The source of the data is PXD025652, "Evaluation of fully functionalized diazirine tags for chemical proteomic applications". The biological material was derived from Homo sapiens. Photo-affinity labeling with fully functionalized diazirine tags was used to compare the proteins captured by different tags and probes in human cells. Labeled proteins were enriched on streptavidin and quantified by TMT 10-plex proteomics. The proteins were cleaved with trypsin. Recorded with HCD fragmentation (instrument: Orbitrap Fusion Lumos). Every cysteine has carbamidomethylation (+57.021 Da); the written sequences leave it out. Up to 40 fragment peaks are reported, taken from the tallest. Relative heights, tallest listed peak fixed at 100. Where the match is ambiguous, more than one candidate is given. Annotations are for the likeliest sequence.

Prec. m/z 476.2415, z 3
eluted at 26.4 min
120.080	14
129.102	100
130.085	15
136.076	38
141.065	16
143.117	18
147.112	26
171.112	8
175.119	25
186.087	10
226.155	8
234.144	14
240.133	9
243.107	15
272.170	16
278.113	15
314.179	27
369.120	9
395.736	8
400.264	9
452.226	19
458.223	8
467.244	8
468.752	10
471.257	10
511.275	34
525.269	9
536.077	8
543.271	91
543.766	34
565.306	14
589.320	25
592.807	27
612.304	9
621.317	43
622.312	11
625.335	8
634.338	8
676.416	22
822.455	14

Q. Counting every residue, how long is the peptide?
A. Residues: 15.

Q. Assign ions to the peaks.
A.
175.119: y1
452.226: y4
565.306: y5
543.271: y10^2+
592.807: y11^2+
621.317: y12^2+
186.087: b3
243.107: b4
511.275: y10-64^2+
589.320: y12-64^2+
612.304: y12-18^2+
278.113: int. YGG
136.076: imm. Y

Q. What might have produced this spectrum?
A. GGAGVGSM[Oxidation]TKIYGGR 0.99

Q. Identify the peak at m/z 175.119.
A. m/z 175.119 is assigned as y1, that is, the last residue (R), charge 1+.

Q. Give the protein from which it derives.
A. Small ribosomal subunit protein eS19 (RPS19, P39019), residues 68 to 82.

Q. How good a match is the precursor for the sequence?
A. Calculated m/z 476.2418 implies an error of -0.5 ppm.